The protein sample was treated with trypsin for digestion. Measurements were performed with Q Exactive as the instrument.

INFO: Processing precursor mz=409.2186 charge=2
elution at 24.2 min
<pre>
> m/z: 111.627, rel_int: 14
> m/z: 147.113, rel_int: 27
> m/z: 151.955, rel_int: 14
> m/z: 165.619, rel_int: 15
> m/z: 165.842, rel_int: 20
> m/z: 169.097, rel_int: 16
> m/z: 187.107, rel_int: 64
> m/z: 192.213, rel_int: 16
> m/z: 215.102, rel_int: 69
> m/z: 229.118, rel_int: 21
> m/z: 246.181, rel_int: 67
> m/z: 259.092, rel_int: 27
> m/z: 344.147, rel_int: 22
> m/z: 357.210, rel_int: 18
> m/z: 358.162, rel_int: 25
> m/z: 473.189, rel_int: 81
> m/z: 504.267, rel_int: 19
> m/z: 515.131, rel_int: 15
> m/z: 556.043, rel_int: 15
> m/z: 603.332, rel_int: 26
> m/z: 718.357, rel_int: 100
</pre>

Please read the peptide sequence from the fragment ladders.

Charge 2+ and m/z 409.2186 put the neutral mass of the precursor at 816.423 Da.

y-ion series, C-terminus onward, starting at 19.018 (water plus a proton):
y1 147.113: +128.095 = K
y2 246.181: +99.068 = V
y4 504.267: +258.086 = maybe E + E
y5 603.332: +99.065 = V
y6 718.357: +115.025 = D
MH+ - last y ion: 99.07 = V

Result: VDV[gap 258.086]VK, incomplete where a mass is shown.

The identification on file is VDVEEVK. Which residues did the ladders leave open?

Gap 258.086 -> EE (258.085)
Calculated mass 816.423 Da; observed 816.423 Da.

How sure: 99%
Assigned peaks: [(147.113, "y1"), (187.107, "a2"), (215.102, "b2"), (229.118, "int(VE)"), (246.181, "y2"), (259.092, "int(EE)"), (344.147, "int(DVE)"), (357.210, "y3-H2O"), (358.162, "int(VEE)"), (473.189, "int(DVEE)"), (504.267, "y4"), (603.332, "y5"), (718.357, "y6")]